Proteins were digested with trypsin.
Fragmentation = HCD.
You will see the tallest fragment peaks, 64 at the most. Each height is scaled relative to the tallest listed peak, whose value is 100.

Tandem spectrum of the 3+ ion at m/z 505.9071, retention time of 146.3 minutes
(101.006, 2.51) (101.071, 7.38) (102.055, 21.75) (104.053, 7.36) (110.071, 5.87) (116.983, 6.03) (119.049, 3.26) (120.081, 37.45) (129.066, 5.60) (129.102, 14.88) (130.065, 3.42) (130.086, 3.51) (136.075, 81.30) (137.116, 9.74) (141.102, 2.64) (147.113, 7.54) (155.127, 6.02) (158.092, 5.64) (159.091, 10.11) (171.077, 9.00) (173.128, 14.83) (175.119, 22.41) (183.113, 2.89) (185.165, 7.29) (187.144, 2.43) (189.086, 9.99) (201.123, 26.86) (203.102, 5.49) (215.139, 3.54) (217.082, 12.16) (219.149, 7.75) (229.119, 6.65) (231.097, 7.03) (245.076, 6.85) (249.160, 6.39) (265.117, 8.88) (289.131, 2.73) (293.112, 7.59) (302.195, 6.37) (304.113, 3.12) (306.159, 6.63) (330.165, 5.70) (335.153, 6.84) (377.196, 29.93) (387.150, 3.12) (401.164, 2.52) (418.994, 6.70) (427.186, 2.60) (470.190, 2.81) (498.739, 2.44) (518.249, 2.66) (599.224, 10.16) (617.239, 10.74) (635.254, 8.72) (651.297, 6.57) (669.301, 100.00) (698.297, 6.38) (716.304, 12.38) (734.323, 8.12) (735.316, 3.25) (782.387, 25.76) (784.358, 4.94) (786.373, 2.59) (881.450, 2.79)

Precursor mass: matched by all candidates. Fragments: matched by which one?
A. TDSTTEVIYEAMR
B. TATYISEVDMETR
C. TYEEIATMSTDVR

TDSTTEVIYEAMR, listed as A. Matched fragment ions of the b and y series: 11 for A, 1 for B and 2 for C.

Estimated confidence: 99%
Peak assignments: 175.119 y1, 306.159 y2, 377.196 y3, 669.301 y5, 335.153 y5(2+), 782.387 y6, 881.450 y7, 217.082 b2, 304.113 b3, 635.254 b6, 734.323 b7, 158.092 y1-NH3, 289.131 y2-NH3, 651.297 y5-H2O, 387.150 b4-H2O, 617.239 b6-H2O, 716.304 b7-H2O, 189.086 a2, 201.123 EV-CO internal, 203.102 TT internal, 229.119 EV internal, 231.097 TE internal, 265.117 YE-CO internal, 293.112 YE internal, 330.165 TEV internal, 102.055 imm. E, 104.053 imm. M, 136.075 imm. Y